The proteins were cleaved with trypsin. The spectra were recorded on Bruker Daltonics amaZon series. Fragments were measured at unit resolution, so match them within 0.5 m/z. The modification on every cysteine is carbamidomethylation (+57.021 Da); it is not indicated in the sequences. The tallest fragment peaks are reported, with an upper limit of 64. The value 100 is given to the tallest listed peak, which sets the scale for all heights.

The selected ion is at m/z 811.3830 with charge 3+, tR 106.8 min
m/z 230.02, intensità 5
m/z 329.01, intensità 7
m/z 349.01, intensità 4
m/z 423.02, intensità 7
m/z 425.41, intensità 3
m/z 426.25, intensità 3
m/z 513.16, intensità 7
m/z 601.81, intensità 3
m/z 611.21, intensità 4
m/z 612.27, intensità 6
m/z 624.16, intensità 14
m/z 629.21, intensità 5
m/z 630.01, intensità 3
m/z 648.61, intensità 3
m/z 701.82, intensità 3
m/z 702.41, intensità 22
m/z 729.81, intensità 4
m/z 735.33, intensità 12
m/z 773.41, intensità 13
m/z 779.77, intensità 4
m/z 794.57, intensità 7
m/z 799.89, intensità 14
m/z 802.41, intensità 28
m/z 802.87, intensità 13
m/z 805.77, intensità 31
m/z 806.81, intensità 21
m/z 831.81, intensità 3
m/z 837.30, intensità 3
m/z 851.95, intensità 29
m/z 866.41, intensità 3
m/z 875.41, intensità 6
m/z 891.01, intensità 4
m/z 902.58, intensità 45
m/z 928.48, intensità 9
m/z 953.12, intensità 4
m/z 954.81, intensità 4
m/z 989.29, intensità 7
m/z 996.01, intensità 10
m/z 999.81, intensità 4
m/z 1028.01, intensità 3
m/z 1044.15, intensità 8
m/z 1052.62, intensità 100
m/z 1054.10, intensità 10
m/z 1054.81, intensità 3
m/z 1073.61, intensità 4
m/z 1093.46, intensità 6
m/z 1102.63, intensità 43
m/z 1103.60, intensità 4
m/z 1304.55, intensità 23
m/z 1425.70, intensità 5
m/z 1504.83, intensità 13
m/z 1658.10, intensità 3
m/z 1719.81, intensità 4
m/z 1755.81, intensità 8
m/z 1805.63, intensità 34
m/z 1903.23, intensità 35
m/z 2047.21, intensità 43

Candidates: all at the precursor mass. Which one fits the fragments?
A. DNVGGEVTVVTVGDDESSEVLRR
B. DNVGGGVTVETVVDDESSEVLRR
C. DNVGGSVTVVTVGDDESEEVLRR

Result: C, DNVGGSVTVVTVGDDESEEVLRR. b and y ions that find a matching peak: 5 for A, 10 for B and 15 for C.

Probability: 0.99
Matched peaks:
624.16  y10++
1304.55  y11
1504.83  y13
802.41  y14++
851.95  y15++
902.58  y16++
1903.23  y17
996.01  y18++
2047.21  y19
1052.62  y20++
735.33  y21+++
230.02  b2
329.01  b3
629.21  b7
928.48  b10
513.16  b6-NH3
611.21  b7-H2O
612.27  b7-NH3
805.77  prec-H2O+++